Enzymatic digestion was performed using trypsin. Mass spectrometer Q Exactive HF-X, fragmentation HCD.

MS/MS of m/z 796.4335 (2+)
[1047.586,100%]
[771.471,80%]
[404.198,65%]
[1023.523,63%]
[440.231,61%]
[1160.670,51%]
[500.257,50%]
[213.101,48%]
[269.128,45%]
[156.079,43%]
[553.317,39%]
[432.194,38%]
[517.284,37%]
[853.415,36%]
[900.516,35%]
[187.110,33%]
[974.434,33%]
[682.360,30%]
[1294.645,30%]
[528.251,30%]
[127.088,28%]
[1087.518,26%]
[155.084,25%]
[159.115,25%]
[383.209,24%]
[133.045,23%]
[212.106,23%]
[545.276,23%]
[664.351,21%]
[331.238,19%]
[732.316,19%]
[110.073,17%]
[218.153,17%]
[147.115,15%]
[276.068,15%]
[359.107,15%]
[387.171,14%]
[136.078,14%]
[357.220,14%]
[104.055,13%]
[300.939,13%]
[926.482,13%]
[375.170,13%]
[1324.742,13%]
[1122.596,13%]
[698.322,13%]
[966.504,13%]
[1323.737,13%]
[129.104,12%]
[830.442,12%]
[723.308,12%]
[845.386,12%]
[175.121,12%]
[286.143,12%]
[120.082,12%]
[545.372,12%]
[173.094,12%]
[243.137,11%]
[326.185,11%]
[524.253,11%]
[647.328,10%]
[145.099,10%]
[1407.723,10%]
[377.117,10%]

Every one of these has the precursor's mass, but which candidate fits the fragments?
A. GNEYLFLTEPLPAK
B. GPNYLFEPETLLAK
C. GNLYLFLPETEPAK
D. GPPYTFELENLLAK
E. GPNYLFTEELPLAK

B.

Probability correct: 99%
Peak assignments: 1047.586 -> y(9), 771.471 -> y(7), 404.198 -> a(4), 1160.670 -> y(10), 269.128 -> b(3), 432.194 -> b(4), 517.284 -> a(5), 900.516 -> y(8), 528.251 -> b(5)-NH3, 127.088 -> a(2), 155.084 -> b(2), 545.276 -> b(5), 331.238 -> y(3), 218.153 -> y(2), 147.115 -> y(1), 136.078 -> imm(Y), 375.170 -> internal PNY, 1324.742 -> y(11) M+1, 1323.737 -> y(11), 129.104 -> y(1)-H2O, 120.082 -> imm(F), 545.372 -> y(5)
Probable co-eluting peptide: SVLGDVGITEVFSDR/2 at m/z 797.42, with 175.121 -> y(1), 187.110 -> b(2), 357.220 -> b(4), 524.253 -> y(4), 853.415 -> y(7), 966.504 -> y(8), 1023.523 -> y(9), 1122.596 -> y(10), 1294.645 -> y(12), 1407.723 -> y(13)